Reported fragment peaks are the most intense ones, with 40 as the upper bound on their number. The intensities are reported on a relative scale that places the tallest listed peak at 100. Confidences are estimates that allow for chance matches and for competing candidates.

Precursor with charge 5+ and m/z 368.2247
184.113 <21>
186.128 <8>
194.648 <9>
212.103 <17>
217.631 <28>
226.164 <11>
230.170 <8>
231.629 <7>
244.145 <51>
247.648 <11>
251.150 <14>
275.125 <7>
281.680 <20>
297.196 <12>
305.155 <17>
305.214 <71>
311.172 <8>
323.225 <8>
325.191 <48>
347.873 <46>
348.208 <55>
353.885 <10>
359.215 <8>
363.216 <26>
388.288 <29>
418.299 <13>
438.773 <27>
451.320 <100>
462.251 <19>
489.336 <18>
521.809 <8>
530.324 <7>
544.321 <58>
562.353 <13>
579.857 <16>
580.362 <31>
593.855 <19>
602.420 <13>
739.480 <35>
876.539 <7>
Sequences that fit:
1) [+304.2071]-IAIHHPNVAEK[+304.2071] (very strong, 99%)
Calculated mass: 1836.0867 Da
Cleavages seen: 9 of 10
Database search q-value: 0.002
Organism: Achromobacter lyticus
Observed mass: 1836.087 Da
Peptide ends: one end was not made by the enzyme
Order not fixed by the main ion series: P6-N7
Labelled peaks: y1 = 451.320; y1^2 = 226.164; y2 = 580.362; b1 = 418.299; b2 = 489.336; b3 = 602.420; b4 = 739.480; b5 = 876.539; b5^2 = 438.773; b7^2 = 544.321; b7^3 = 363.216; b8^2 = 593.855; y2-H2O = 562.353; y2-H2O^2 = 281.680; PN internal = 212.103; IH internal = 251.150; HH internal = 275.125; PNV internal = 311.172; cleaved tag = 305.214

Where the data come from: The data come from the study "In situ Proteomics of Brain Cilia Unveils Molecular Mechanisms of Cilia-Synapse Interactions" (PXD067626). The sample originates from Mus musculus. Conditions of this sample: extract: streptavidin-enriched biotinylated proteins; fraction: fraction 8. The peptides come from proteins digested with trypsin. Fragmentation mode: HCD.